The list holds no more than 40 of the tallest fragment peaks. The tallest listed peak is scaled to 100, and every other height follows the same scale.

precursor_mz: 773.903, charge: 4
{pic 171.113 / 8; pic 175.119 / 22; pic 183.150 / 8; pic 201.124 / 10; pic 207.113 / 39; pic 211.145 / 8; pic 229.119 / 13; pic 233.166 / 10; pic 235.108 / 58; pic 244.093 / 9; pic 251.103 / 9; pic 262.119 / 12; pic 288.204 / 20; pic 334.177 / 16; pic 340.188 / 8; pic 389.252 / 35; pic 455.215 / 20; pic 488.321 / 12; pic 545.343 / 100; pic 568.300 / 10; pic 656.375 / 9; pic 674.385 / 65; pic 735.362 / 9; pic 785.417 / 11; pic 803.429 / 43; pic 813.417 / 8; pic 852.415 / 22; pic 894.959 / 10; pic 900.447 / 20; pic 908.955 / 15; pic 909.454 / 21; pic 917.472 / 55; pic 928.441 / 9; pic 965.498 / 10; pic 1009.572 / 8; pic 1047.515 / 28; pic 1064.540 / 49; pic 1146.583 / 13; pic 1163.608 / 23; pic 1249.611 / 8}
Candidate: YAVEDTEANKKPLEDIIVFNEEGVTIR (very strong)
Modifications: none; Monoisotopic mass: 3091.5714 Da; Intensity explained: 93%; Cleavages seen: 15 of 26; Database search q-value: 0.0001; Source protein: OmpA family protein (ompF, D5RC11); Protein's organism: Fusobacterium nucleatum
Peak labels:
internal-AV: 171.113
y1+: 175.119
internal-PL-CO: 183.150
internal-VT: 201.124
a2+: 207.113
internal-PL: 211.145
internal-VE: 229.119
b2+: 235.108
internal-NE: 244.093
internal-FN: 262.119
y2+: 288.204
b3+: 334.177
internal-PLE: 340.188
y3+: 389.252
internal-PLED: 455.215
y4+: 488.321
y5+: 545.343
internal-PLEDI: 568.300
y6-H2O+: 656.375
y6+: 674.385
y7-H2O+: 785.417
y7+: 803.429
b15++: 852.415
y8-NH3+: 900.447
b16++: 908.955
b16++ isotope: 909.454
y8+: 917.472
b17++: 965.498
y9-NH3+: 1047.515
y9+: 1064.540
y10-NH3+: 1146.583
y10+: 1163.608
b11+: 1249.611

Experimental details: The sample derives from Fusobacterium nucleatum subsp. nucleatum ATCC 23726. Sample details: strain: ATCC 23726; material: cells; genome: NZ_CP028109.1. Digestion enzyme: trypsin. Mass spectrometer: Orbitrap Fusion. Fragmentation method: HCD.